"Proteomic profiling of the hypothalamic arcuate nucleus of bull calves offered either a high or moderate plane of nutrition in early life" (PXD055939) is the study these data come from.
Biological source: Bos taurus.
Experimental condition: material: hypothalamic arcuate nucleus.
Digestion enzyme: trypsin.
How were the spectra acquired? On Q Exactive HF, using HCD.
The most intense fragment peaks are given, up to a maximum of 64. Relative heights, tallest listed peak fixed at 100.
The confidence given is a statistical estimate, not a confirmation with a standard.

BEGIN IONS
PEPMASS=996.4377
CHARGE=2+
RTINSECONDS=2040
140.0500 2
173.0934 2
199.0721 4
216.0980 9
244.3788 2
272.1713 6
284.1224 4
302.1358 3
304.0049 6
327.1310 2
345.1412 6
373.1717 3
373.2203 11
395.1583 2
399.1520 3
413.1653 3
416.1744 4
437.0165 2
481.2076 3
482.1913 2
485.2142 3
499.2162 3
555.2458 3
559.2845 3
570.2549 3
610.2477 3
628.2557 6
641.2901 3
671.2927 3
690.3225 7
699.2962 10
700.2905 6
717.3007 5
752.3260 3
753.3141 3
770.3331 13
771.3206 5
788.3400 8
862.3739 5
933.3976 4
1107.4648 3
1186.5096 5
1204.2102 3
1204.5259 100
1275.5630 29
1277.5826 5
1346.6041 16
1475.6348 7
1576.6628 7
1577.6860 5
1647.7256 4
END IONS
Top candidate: SQEATEAAPSSAGDMADTPR [99%]
Modifications: none
Elemental formula: C78H126N24O35S
Calculated monoisotopic mass: 1990.8538 Da
Explained intensity: 84%
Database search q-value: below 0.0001
Taxon: Bos taurus
Precursor neutral mass: 1990.861 Da
What each peak is: 272.1713 (y2 +PR); 373.2203 (y3 +T); 559.2845 (y5 +AD); 690.3225 (y6 +M); 862.3739 (y8 +GD); 933.3976 (y9 +A); 1107.4648 (y11 +SS); 1204.5259 (y12 +P); 1275.5630 (y13 +A); 1346.6041 (y14 +A); 1475.6348 (y15 +E); 1576.6628 (y16 +T); 1647.7256 (y17 +A); 216.0980 (b2 +SQ); 345.1412 (b3 +E); 416.1744 (b4 +A); 717.3007 (b7 +TEA); 788.3400 (b8 +A); 1186.5096 (y12-H2O); 199.0721 (b2-NH3); 327.1310 (b3-H2O); 399.1520 (b4-NH3); 499.2162 (b5-H2O); 628.2557 (b6-H2O); 699.2962 (b7-H2O); 700.2905 (b7-NH3); 770.3331 (b8-H2O); 771.3206 (b8-NH3); 173.0934 (int. AT); 284.1224 (int. EAT-H2O); 302.1358 (int. EAT); 373.1717 (int. ATEA)